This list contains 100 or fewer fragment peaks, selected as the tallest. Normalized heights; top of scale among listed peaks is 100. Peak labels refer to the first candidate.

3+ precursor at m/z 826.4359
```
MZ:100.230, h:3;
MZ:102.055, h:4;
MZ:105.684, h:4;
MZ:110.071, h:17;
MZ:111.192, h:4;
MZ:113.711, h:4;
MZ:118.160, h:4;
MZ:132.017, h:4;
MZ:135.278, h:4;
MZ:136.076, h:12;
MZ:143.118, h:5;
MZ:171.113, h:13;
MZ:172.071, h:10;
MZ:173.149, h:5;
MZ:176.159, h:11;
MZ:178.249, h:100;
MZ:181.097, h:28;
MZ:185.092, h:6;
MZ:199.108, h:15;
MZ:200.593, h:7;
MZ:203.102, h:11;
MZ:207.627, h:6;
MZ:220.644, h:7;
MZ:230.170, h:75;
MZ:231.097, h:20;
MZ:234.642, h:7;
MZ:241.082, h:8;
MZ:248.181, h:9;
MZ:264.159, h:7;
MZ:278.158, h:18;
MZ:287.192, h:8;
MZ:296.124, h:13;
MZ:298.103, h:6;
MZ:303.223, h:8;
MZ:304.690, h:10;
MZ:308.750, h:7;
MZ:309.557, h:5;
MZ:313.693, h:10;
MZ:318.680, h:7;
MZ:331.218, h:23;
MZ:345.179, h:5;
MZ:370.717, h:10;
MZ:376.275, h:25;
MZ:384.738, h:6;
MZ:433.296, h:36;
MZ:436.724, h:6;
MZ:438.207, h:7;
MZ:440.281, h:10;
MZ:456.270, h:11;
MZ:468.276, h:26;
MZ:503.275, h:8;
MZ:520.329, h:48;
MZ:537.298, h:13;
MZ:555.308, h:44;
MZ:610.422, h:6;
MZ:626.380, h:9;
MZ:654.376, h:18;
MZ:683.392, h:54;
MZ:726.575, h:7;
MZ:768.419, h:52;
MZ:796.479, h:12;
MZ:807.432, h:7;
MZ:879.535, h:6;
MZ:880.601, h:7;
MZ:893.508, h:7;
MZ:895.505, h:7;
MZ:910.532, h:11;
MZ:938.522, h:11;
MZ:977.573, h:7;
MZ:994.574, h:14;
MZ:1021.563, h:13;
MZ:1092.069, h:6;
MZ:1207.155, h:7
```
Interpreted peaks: 376.275 -> y1 +K[TMT6plex], 433.296 -> y2 +G, 520.329 -> y3 +S, 683.392 -> y4 +Y, 796.479 -> y5 +I, 994.574 -> y7 +PT, 331.218 -> b1 +[TMT6plex]-T, 468.276 -> b2 +H, 234.642 -> b2^2, 555.308 -> b3 +S, 278.158 -> b3^2, 654.376 -> b4 +V, 768.419 -> b5 +N, 938.522 -> b7 +GI, 537.298 -> b3-H2O, 807.432 -> b6-H2O, 1021.563 -> b8-H2O, 303.223 -> a1, 440.281 -> a2, 626.380 -> a4, 910.532 -> a7, 143.118 -> internal-GI-CO, 171.113 -> internal-GI, 172.071 -> internal-NG, 181.097 -> internal-PT-H2O, 199.108 -> internal-PT, 203.102 -> internal-TE-CO, 231.097 -> internal-TE, 438.207 -> internal-HSVN, 102.055 -> imm E, 110.071 -> imm H, 136.076 -> imm Y, 230.170 -> whole tag
Assignment: [TMT6plex]-THSVNGITEEADPTIYSGK[TMT6plex]
Confidence: almost certain, 99%
Modifications: a TMT 6/10/11-plex tag on the N-terminus and a TMT 6/10/11-plex tag on K19 | Mass error: +0.3 ppm | Explained intensity: 65% | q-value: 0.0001 | Protein match: Cold shock domain-containing protein E1 (CSDE1, O75534) | Measured neutral mass: 2476.286 Da | Order not shown by the fragments: G6-I7, T8-D12, P13-T14

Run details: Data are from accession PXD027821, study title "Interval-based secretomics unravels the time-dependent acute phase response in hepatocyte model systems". The sample originates from Homo sapiens. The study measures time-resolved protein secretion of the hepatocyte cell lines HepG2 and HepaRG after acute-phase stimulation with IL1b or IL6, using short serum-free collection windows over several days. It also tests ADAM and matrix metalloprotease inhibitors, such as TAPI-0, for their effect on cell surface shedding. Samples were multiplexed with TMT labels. Sample conditions: material: secretome (cell culture supernatant). Enzymatic digestion was performed using trypsin. Instrument: Q Exactive.